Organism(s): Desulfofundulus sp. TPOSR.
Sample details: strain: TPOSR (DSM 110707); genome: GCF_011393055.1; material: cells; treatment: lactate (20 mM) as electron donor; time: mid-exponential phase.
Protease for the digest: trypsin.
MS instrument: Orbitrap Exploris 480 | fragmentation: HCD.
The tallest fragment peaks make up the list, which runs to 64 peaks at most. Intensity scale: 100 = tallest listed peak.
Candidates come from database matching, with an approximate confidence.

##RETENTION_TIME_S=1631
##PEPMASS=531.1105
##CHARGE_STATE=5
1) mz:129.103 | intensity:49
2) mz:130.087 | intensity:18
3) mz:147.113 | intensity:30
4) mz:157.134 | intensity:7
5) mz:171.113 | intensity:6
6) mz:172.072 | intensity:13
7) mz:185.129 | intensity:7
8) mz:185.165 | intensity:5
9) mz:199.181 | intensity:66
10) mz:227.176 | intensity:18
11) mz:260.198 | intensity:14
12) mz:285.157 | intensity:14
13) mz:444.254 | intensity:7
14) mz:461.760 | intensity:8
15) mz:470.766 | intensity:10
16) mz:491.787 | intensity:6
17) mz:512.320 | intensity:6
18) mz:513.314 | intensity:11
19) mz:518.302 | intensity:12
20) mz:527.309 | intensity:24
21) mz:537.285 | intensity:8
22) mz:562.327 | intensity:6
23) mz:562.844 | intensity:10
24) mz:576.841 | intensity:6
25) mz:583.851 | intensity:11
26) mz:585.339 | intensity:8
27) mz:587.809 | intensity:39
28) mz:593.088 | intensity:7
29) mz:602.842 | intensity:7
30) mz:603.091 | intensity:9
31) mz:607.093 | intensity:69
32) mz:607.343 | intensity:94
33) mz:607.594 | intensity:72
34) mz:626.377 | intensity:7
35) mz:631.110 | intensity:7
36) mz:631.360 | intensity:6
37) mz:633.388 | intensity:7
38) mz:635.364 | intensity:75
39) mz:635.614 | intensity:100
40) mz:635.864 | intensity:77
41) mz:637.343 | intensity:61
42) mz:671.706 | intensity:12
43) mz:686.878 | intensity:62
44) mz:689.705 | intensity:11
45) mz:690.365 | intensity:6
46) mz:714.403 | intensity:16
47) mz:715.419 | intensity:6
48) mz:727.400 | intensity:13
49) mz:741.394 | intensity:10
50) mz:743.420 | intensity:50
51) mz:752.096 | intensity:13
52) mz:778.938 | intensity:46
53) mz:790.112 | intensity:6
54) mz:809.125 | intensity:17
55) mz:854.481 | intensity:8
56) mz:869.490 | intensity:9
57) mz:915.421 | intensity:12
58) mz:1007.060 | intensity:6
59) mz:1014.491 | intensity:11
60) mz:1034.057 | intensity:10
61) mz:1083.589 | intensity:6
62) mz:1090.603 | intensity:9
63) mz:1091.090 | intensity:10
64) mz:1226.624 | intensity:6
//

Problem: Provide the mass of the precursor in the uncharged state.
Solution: The calculation (m/z − 1.00728) × 5 returns 2650.516 Da.

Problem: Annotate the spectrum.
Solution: y1+ (147.113); y2+ (260.198); y7++ (444.254); y9++ (537.285); y10++ (587.809); y11++ (637.343); y12++ (686.878); y13++ (743.420); y14++ (778.938); y15+++ (562.327); y18++ (1007.060); y18+++ (671.706); y19+++ (714.403); y20+++ (752.096); y21+++ (790.112); y22+++ (809.125); b2+ (227.176); b11++ (583.851); y1-H2O+ (129.103); y1-NH3+ (130.087); y7-H2O+ (869.490); a2+ (199.181); int LGN (285.157)

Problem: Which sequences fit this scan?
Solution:
1. ILGNLKVNDKALVVTADREENVIK 99%

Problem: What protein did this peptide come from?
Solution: Large ribosomal subunit protein uL4 (rplD, A0A1M6G7V7, Desulfofundulus thermosubterraneus), residues 142 to 165.

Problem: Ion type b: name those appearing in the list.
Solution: b2 and b11.